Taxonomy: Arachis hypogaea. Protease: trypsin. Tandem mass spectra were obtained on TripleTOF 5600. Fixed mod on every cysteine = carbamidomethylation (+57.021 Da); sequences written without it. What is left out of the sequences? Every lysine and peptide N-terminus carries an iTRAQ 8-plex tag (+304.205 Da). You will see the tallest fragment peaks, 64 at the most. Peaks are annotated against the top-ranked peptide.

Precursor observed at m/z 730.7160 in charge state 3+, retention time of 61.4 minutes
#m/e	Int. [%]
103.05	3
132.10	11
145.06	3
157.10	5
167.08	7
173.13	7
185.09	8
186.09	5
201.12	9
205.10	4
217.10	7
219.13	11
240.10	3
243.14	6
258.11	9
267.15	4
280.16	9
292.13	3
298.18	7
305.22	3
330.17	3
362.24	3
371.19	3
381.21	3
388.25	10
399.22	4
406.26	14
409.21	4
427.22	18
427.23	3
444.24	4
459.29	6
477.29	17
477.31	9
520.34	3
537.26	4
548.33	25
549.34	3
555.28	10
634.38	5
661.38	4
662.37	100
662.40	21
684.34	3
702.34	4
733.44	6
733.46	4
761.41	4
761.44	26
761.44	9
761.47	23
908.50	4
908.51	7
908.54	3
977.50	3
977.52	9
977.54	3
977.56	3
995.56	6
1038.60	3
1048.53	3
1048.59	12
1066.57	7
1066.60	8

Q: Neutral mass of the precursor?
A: Result 2189.126 Da; calc: (m/z − 1.00728) × 3.

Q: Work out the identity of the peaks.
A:
m/z 132.10: y_1
m/z 219.13: y_2
m/z 406.26: b_1
m/z 477.29: b_2
m/z 548.33: b_3
m/z 662.37: b_4
m/z 761.44: b_5
m/z 908.51: b_6
m/z 995.56: b_7
m/z 1066.57: b_8
m/z 201.12: y_2-H2O
m/z 459.29: b_2-H2O
m/z 977.54: b_7-H2O
m/z 1048.59: b_8-H2O
m/z 520.34: a_3
m/z 634.38: a_4
m/z 145.06: internal GS
m/z 157.10: internal PS-CO
m/z 185.09: internal PS
m/z 186.09: internal AN
m/z 205.10: internal FG
m/z 240.10: internal EQ-H2O
m/z 258.11: internal EQ
m/z 292.13: internal FGS
m/z 330.17: internal SLE
m/z 427.22: internal PSLE
m/z 555.28: internal PSLEQ

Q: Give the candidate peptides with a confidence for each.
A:
1. TAANVFSAPSLEQFFGSI: 0.99

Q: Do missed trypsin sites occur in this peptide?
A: Missed sites: 0.